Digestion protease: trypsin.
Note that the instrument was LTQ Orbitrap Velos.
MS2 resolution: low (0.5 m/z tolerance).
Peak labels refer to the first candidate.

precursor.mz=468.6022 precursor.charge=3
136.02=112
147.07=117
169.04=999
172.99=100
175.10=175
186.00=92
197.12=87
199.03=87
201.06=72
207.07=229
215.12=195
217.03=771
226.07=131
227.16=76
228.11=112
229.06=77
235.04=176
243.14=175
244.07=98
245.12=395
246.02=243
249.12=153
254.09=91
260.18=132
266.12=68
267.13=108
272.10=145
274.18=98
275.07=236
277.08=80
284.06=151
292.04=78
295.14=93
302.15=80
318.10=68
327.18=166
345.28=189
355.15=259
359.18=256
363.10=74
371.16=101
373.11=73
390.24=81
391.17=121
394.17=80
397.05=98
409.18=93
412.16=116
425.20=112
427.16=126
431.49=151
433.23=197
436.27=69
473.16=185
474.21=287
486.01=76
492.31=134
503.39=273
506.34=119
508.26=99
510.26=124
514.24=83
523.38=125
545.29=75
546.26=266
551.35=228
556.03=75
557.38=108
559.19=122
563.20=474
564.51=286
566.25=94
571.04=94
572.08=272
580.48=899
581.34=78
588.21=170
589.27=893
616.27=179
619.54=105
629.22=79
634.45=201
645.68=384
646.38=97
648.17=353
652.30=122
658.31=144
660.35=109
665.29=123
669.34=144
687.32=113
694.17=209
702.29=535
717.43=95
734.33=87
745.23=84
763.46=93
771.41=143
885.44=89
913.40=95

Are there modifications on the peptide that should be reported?
Modifications to report: none.

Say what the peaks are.
175.10 = y1, 492.31 = y4, 589.27 = y5, 717.43 = y6, 523.38 = y9 2+, 580.48 = y10 2+, 645.68 = y11 2+, 245.12 = b2, 588.21 = b5, 687.32 = b6, 217.03 = a2, 359.18 = b3 or y6 2+

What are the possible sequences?
LMNQTVKPGFIR, confident

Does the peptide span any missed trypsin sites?
Count: 0.

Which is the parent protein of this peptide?
carboxypeptidase Taq (CGC20_17560, A0A3S7WSA3), residues 337 to 348; number of other genes with the same peptide: 1.